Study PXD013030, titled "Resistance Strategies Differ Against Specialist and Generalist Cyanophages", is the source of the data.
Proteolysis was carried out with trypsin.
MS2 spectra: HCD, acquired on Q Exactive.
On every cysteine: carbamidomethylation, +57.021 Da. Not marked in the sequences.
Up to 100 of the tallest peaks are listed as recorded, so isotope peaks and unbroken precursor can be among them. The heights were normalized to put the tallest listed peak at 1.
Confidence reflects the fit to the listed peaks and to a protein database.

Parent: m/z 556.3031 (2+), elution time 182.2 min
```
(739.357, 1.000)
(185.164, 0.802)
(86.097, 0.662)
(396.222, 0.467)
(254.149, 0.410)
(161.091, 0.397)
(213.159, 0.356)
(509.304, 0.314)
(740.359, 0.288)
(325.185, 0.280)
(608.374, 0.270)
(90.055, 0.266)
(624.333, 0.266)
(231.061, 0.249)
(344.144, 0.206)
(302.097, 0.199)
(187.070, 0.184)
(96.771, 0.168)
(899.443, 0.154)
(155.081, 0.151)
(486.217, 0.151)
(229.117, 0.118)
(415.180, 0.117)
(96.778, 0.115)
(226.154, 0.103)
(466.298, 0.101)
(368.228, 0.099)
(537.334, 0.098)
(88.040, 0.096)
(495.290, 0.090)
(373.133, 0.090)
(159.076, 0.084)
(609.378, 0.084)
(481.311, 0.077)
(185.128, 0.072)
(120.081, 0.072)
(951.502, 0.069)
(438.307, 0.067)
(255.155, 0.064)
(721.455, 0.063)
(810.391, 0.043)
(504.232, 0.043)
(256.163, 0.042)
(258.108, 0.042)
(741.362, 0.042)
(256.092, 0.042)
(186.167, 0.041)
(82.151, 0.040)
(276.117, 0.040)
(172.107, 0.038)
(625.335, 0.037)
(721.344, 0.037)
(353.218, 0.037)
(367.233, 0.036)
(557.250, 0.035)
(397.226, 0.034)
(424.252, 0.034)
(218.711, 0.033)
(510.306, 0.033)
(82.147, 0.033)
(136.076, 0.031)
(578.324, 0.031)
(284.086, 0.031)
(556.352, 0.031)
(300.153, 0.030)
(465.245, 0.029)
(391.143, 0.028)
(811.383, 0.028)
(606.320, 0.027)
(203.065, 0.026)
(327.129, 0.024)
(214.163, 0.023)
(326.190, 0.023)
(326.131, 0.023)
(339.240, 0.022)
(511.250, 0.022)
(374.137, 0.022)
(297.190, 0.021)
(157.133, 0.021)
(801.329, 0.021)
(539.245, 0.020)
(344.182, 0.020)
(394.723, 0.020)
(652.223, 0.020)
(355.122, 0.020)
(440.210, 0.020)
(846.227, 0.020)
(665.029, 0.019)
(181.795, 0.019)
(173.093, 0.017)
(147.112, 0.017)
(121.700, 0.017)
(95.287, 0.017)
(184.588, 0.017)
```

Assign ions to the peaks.
ion	m/z
y1	90.055
y2	161.091
y3	276.117
y4	391.143
y5	504.232
y10	899.443
b2	213.159
b4	367.233
b5	466.298
b6	537.334
b7	608.374
b8	721.455
b10	951.502
y3-H2O	258.108
y4-H2O	373.133
y5-H2O	486.217
a2	185.164
a4	339.240
a5	438.307
int(PGV)	254.149
int(AAL)	256.163
int(ALD)	300.153
int(DDA)	302.097
int(PGVA)	325.185
int(LDD)	344.144
int(PGVAA)	396.222
int(ALDD)	415.180
int(PGVAAL)	509.304
Imm-L/I	86.097
Imm-D	88.040
a2 13C	186.167
b2 13C	214.163
int(PGVA) 13C	326.190
y4-H2O 13C	374.137
int(PGVAA) 13C	397.226
int(PGVAAL) 13C	510.306
b7 13C	609.378

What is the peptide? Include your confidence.
VLPGVAALDDAA
Certainty: firm, 99%
Next best: none found

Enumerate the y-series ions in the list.
y1, y2, y3, y4, y5 and y10.

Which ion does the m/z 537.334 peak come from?
m/z: 537.334 | Ion: b6 | Description: the first 6 residues (VLPGVA), charge 1+